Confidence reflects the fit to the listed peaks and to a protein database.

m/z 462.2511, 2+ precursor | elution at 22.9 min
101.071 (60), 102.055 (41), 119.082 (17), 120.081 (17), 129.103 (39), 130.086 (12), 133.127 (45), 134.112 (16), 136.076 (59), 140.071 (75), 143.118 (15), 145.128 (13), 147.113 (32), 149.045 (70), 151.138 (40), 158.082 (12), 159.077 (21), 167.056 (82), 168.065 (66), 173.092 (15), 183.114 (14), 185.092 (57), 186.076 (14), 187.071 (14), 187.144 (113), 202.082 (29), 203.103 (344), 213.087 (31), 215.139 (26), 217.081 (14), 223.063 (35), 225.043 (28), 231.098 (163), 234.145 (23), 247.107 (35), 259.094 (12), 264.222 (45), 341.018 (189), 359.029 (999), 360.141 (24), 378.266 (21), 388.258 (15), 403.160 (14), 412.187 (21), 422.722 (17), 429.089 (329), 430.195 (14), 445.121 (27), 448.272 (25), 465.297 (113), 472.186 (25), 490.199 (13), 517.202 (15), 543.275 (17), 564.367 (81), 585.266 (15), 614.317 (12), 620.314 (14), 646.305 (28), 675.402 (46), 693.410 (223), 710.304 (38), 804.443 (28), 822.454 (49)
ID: TEEVSNLK[Label:2H(4)]
Chance of being right: 0.99
Mods: a SILAC label on K8
Molecular formula: C38H62[2H]4N10O16
Matched intensity: 32%
Bond coverage: 7 of 7
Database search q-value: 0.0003
From protein: La-related protein 1 (LARP1, Q6PKG0)
Residues: 532-539
Species: Homo sapiens
Observed mass: 922.488 Da
Ion assignments: [(102.055, "imm(E)"), (133.127, "y1-H2O"), (134.112, "y1-NH3"), (151.138, "y1"), (203.103, "a2"), (213.087, "b2-H2O"), (231.098, "b2"), (264.222, "y2"), (360.141, "b3"), (378.266, "y3"), (430.195, "internal EVSN"), (448.272, "y4-NH3"), (465.297, "y4"), (564.367, "y5"), (675.402, "y6-H2O"), (693.410, "y6"), (804.443, "y7-H2O"), (822.454, "y7")]

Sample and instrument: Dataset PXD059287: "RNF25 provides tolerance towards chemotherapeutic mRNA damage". Sample source (organism): Homo sapiens. Recorded for this sample: strain: HAP1; material: cells; dose: 5 µM; time: 4 hours; extract: diGly (ubiquitin remnant) peptide enrichment. Proteins were subjected to digestion with trypsin. Which instrument and fragmentation? Q Exactive Plus and HCD.